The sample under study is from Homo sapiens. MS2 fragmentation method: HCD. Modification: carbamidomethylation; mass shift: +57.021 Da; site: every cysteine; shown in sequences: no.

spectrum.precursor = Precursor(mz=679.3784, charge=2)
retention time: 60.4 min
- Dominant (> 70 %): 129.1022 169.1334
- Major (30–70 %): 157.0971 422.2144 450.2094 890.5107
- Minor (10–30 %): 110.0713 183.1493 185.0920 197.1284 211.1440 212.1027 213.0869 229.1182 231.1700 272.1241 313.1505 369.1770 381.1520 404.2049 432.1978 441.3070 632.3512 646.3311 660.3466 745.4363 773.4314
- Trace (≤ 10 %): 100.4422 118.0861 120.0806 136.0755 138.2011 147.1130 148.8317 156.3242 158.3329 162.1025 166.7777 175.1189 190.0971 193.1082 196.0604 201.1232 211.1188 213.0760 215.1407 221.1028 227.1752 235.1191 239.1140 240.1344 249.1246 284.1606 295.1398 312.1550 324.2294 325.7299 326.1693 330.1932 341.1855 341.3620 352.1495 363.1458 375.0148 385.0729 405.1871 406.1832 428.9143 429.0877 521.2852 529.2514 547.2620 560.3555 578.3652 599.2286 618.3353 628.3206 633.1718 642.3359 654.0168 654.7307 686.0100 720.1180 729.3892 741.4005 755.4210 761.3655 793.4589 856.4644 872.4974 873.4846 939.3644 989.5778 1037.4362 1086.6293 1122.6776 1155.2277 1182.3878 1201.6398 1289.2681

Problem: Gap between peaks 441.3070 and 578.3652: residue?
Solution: For a gap of 137.0582, the match is histidine (H), with residue mass 137.0589.

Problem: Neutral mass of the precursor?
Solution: Computed: 1356.742 Da. Method: (m/z − 1.00728) × 2.

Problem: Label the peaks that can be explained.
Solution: 118.09 (y1 +V) | 231.17 (y2 +L) | 441.31 (y4 +PL) | 578.37 (y5 +H) | 793.46 (y7 +NT) | 890.51 (y8 +P) | 989.58 (y9 +V) | 1086.63 (y10 +P) | 157.10 (b1 +[Carbamyl]-I) | 272.12 (b2 +D) | 369.18 (b3 +P) | 872.50 (y8-H2O) | 873.48 (y8-NH3) | 129.10 (a1) | 341.19 (a3) | 295.14 (int. PNT-H2O) | 312.16 (int. DPV) | 313.15 (int. PNT) | 324.23 (int. PLL) | 450.21 (int. PNTH) | 547.26 (int. PNTHP) | 646.33 (int. PVPNTH) | 660.35 (int. PNTHPL) | 110.07 (immonium H)

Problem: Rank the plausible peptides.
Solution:
- [Carbamyl]-IDPVPNTHPLLV | firm

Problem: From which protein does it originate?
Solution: Diacylglycerol kinase alpha (DGKA, P23743), residues 368 to 379.

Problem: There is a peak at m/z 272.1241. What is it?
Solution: m/z 272.1241 represents b2, namely the first 2 residues (ID), charge 1+.

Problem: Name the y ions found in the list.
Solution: y1, y2, y4, y5, y7, y8, y9 and y10.